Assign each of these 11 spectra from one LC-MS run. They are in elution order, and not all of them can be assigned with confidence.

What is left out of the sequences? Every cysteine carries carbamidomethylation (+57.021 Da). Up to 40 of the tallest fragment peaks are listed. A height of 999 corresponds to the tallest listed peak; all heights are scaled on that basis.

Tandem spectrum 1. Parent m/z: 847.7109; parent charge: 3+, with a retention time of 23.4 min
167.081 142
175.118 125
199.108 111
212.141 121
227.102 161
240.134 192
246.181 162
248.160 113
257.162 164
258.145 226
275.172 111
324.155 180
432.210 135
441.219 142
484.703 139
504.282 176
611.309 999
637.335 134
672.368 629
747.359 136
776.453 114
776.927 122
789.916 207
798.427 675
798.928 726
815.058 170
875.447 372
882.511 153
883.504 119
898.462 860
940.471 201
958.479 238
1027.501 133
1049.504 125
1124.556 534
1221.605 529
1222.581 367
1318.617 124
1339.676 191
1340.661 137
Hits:
- KTSNSVEKT[+79.9663]PS[+79.9663]PPEPEPAGTAQK via the M+1 peak	very low
- KTSNS[+79.9663]VEKT[+79.9663]PSPPEPEPAGTAQK via the M+1 peak	very low
- KT[+79.9663]S[+79.9663]N[+0.9840]SVEKTPSPPEPEPAGTAQK	very low
- KTS[+79.9663]NSVEKT[+79.9663]PSPPEPEPAGTAQK via the M+1 peak	very low
Peak assignments for the leading candidate: 199.11 = int. PE-CO; 212.14 = b2-H2O; 227.10 = int. PE; 257.16 = y2-H2O; 258.15 = y2-NH3; 275.17 = y2; 324.16 = int. PPE; 441.22 = y9-NH3 2+; 504.28 = y5; 611.31 = y12 2+; 672.37 = y7; 898.46 = y9; 1027.50 = y10; 1124.56 = y11; 1221.61 = y12; 1318.62 = b12-H3PO4

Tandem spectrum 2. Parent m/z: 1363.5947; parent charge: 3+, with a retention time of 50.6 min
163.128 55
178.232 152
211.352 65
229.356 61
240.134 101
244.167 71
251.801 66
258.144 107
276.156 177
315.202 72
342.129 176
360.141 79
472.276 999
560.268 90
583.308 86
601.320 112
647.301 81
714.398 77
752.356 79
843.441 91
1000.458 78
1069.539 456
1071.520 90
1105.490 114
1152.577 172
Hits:
- ETEVSKGSAESPDEGITTTEGEGECEQT[+79.9663]PEELEPVEK via the M+1 peak	low
- ETEVSKGSAES[+79.9663]PDEGITTTEGEGECEQTPEELEPVEK via the M+1 peak	very low
The site of the modification is ambiguous.
Peak assignments for the leading candidate: 258.14 = y2-H2O; 276.16 = y2; 315.20 = int. VSK; 342.13 = b3-H2O; 360.14 = b3; 472.28 = y4; 583.31 = y5-H2O; 601.32 = y5; 714.40 = y6; 843.44 = y7; 1000.46 = b10-H2O; 1069.54 = y9; 1105.49 = b11; 1152.58 = y10-H3PO4

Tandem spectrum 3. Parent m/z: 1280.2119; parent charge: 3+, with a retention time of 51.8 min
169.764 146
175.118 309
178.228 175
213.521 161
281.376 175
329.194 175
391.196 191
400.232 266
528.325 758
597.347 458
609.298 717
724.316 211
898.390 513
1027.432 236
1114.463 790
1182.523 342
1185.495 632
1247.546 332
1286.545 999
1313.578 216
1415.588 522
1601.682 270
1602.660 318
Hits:
- RTAAKS[+79.9663]PDLSNQNSDQANEEWETASESSDFASER via the M+1 peak	medium
- RTAAKSPDLSNQNS[+79.9663]DQANEEWETASESSDFASER via the M+1 peak	very low
- RTAAKSPDLS[+79.9663]NQNSDQANEEWETASESSDFASER via the M+1 peak	very low
The site of the modification is ambiguous.
Peak assignments for the leading candidate: 175.12 = y1; 329.19 = b3; 391.20 = y3; 400.23 = b4; 528.33 = b5; 597.35 = b6-H3PO4; 609.30 = y5; 724.32 = y6; 898.39 = y8; 1027.43 = y9; 1114.46 = y10; 1185.50 = y11; 1286.55 = y12; 1313.58 = b24-H3PO4 2+; 1415.59 = y13; 1601.68 = y14

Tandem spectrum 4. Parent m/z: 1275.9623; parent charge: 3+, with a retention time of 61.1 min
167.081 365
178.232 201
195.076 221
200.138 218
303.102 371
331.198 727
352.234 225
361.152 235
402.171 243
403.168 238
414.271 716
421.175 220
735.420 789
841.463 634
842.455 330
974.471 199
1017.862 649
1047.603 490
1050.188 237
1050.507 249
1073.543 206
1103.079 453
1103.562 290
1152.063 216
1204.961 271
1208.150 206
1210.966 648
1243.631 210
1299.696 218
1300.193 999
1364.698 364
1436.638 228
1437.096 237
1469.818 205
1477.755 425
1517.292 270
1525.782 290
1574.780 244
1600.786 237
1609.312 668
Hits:
- IAKTPS[+79.9663]PPEEPS[+79.9663]PLPSPTASPN[+0.9840]HTLAPASPAPVRPR	low
Peak assignments: 414.27 = b4; 735.42 = y14 2+; 841.46 = y16 2+; 1047.60 = y10; 1103.08 = y22-NH3 2+; 1208.15 = y24-NH3 2+; 1299.70 = y26-H3PO4 2+; 1469.82 = y14; 1525.78 = y30-H3PO4 2+; 1574.78 = y30 2+

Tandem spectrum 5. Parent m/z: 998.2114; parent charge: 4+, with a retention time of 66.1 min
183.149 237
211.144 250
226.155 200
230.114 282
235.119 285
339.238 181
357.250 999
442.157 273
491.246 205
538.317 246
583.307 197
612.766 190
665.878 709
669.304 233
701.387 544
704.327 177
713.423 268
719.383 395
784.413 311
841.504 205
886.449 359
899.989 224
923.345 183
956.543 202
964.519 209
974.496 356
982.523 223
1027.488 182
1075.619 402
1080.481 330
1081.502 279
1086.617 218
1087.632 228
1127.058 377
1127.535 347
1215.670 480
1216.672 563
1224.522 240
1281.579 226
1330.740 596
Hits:
- T[+79.9663]PSELHNDNFSLSTIAEGSHPNDDPSAPHKIQDPLK via the M+1 peak	medium
- TPS[+79.9663]ELHNDNFSLSTIAEGSHPNDDPSAPHKIQDPLK via the M+1 peak	very low
- TPSELHNDNFS[+79.9663]LSTIAEGSHPNDDPSAPHKIQDPLK via the M+1 peak	very low
The site of the modification is ambiguous.
Peak assignments for the leading candidate: 183.15 = int. PL-CO; 211.14 = int. PL; 235.12 = int. HP; 339.24 = y3-H2O; 357.25 = y3; 442.16 = int. PNDD; 538.32 = y9 2+; 583.31 = y5-NH3; 612.77 = b11-H3PO4 2+; 665.88 = y12 2+; 669.30 = b12-H3PO4 2+; 713.42 = y6; 719.38 = int. PHKIQD; 841.50 = y7; 886.45 = y16 2+; 1075.62 = y9; 1127.06 = y21 2+; 1215.67 = y11-H2O; 1216.67 = y11-NH3; 1224.52 = b11-H3PO4; 1281.58 = b35 3+; 1330.74 = y12

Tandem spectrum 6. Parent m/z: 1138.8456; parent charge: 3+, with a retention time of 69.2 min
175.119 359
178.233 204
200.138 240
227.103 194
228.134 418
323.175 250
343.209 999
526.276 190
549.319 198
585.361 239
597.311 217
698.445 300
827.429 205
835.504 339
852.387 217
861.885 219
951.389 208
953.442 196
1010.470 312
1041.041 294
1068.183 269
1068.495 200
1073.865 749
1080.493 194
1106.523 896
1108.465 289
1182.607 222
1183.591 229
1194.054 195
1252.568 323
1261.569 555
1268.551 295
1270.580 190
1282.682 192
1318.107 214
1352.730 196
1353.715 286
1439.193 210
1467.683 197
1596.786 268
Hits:
- KLETLLHSMEVAQN[+0.9840]GVAKEEGTGES[+79.9663]AGGS[+79.9663]PAR	medium
- KLETLLHSMEVAQNGVAKEEGTGES[+79.9663]AGGS[+79.9663]PAR via the M+1 peak	very low
Either deamidation, or the instrument picked a heavier isotope.
Peak assignments for the leading candidate: 175.12 = y1; 228.13 = int. GVA; 343.21 = y3; 526.28 = y6-H3PO4; 585.36 = b5; 597.31 = y7-H3PO4; 698.45 = b6; 835.50 = b7; 1352.73 = b12

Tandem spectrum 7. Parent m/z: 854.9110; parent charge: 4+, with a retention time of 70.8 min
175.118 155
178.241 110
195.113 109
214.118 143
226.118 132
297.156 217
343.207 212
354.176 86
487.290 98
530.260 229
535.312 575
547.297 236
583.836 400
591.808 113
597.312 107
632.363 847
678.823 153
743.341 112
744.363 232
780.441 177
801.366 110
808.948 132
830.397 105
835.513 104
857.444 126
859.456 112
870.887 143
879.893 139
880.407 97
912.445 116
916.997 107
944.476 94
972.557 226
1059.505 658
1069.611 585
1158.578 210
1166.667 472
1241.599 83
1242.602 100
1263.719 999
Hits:
- FPVREDLSDVT[+79.9663]DEDTGPAQPPPPSKLPGAFR via the M+1 peak	fairly high
PTMs: phosphorylation on T11
Molecular formula: C148H228N39O52P
Residues the ladder does not order: F1-D6, T11-T15, P17-Q19, P23-L26, P27-F30
Peak assignments: 175.12 = y1; 195.11 = int. PP; 226.12 = int. QP; 297.16 = int. PAQ; 354.18 = int. GPAQ; 530.26 = b9 2+; 535.31 = y10 2+; 547.30 = y5; 583.84 = y11 2+; 632.36 = y12 2+; 678.82 = b12-H3PO4 2+; 743.34 = b13-H3PO4 2+; 744.36 = b6; 780.44 = y15 2+; 808.95 = y16 2+; 857.44 = b7; 879.89 = b16-H3PO4 2+; 944.48 = b8; 972.56 = y9; 1059.51 = b9; 1069.61 = y10; 1158.58 = b10; 1166.67 = y11; 1241.60 = b11-H3PO4; 1242.60 = b11-H3PO4 iso1; 1263.72 = y12

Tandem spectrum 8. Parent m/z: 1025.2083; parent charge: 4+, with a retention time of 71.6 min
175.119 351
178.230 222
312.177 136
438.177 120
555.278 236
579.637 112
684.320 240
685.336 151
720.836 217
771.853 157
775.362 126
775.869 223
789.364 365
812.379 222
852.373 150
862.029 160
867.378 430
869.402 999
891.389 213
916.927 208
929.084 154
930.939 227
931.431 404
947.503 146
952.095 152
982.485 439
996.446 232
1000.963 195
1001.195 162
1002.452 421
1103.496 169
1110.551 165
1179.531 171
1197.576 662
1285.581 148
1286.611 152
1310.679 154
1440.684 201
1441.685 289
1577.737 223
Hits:
- SASQDRLEDVTTHHPWPCS[+79.9663]TSQDALSQLGQEGWHR via the M+1 peak	very low
- SASQDRLEDVTTHHPWPCSTS[+79.9663]QDALSQLGQEGWHR via the M+1 peak	very low
- SASQDRLEDVTTHHPWPCST[+79.9663]SQDALSQLGQEGWHR via the M+1 peak	very low
The site of the modification is ambiguous.
Peak assignments for the leading candidate: 175.12 = y1; 312.18 = y2; 555.28 = y4; 684.32 = y5; 720.84 = b13 2+; 789.36 = b14 2+; 812.38 = y6; 852.37 = y7-NH3; 869.40 = y7; 930.94 = b16 2+; 982.49 = y8; 1002.45 = b9; 1110.55 = y9; 1197.58 = y10; 1285.58 = b12-H2O; 1286.61 = b12-NH3; 1310.68 = y11; 1440.68 = b13; 1441.69 = b13 iso1; 1577.74 = b14

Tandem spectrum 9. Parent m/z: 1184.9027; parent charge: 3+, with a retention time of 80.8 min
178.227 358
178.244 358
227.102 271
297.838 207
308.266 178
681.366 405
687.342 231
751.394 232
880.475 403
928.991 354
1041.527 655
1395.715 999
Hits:
- RLN[+0.9840]NLSPASHLASS[+79.9663]S[+79.9663]PPPGLPSGLPSGLPSGSPSR	very low
- RLNNLS[+79.9663]PASHLASSS[+79.9663]PPPGLPSGLPSGLPSGSPSR via the M+1 peak	very low
- RLNN[+0.9840]LSPASHLASS[+79.9663]S[+79.9663]PPPGLPSGLPSGLPSGSPSR	very low
- RLNNLSPAS[+79.9663]HLASSS[+79.9663]PPPGLPSGLPSGLPSGSPSR via the M+1 peak	very low
Peak assignments for the leading candidate: 681.37 = b6-H2O; 687.34 = y7; 928.99 = y20 2+; 1041.53 = y11; 1395.72 = y15

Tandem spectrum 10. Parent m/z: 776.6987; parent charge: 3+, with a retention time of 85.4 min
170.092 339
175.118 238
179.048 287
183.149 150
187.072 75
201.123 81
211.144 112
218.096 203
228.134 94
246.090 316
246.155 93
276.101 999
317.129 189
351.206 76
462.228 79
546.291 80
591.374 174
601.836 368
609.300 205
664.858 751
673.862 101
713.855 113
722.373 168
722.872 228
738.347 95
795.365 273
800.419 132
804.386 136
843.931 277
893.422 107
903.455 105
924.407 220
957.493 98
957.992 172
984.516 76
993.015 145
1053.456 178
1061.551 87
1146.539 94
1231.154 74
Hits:
- NMANLSGVN[+0.9840]GS[+79.9663]PQSALDFIRR	medium
Peak assignments: 175.12 = y1; 201.12 = int. LS; 218.10 = a2; 228.13 = int. NL; 246.09 = b2; 317.13 = b3; 591.37 = y4; 601.84 = y10 2+; 664.86 = y12-H3PO4 2+; 713.86 = y12 2+; 722.37 = y13-H3PO4 2+; 722.87 = y13-H3PO4 2+ iso1; 800.42 = y15-H3PO4 2+; 843.93 = y16-H3PO4 2+; 957.49 = y18-H3PO4 2+; 957.99 = y18-H3PO4 2+ iso1; 993.02 = y19-H3PO4 2+

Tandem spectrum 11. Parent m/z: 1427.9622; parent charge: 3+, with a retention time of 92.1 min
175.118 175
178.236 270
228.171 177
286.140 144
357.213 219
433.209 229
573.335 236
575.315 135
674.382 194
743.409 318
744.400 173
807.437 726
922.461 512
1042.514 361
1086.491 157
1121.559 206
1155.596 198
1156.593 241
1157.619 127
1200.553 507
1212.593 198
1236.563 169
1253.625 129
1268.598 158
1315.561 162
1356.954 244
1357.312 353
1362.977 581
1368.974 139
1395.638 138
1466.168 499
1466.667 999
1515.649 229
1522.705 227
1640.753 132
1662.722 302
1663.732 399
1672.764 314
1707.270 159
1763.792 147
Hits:
- VKEFGIS[+79.9663]PSDIPFSQ[+0.9840]GGGSRPDLS[+79.9663]PSYDYDDFSPSITR	low
- VKEFGIS[+79.9663]PSDIPFSQGGGSRPDLS[+79.9663]PSYDYDDFSPSITR via the M+1 peak	very low
- VKEFGIS[+79.9663]PSDIPFS[+79.9663]QGGGSRPDLSPSYDYDDFSPSITR via the M+1 peak	very low
- VKEFGIS[+79.9663]PSDIPFSQGGGS[+79.9663]RPDLSPSYDYDDFSPSITR via the M+1 peak	very low
Peak assignments for the leading candidate: 175.12 = y1; 228.17 = b2; 357.21 = b3; 573.34 = y5; 674.38 = b6; 743.41 = b7-H3PO4; 807.44 = y7; 922.46 = y8; 1042.51 = b10-H3PO4; 1155.60 = b11-H3PO4; 1156.59 = b11-H3PO4 iso1; 1200.55 = y10; 1236.56 = b11-NH3; 1315.56 = y11; 1466.17 = y27-H3PO4 2+; 1466.67 = y27-H3PO4 2+ iso1; 1522.71 = y28-H3PO4 2+; 1662.72 = y14; 1663.73 = y14 iso1

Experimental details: The sample analysed here came from Mus musculus. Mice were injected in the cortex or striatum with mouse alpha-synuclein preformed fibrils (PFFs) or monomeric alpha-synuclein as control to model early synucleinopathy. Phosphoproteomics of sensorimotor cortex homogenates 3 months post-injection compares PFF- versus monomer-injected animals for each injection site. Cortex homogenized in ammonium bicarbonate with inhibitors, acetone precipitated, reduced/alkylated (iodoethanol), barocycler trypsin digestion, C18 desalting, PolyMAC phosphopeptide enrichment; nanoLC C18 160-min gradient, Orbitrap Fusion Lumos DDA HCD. Conditions of this sample: strain: C57; material: sensorimotor cortex homogenate; treatment: alpha-synuclein preformed fibrils; time: 3 months post-injection; extract: phosphopeptide enrichment (PolyMAC). Enzymatic digestion was performed using trypsin. Fragmentation: HCD; instrument: Orbitrap Fusion Lumos.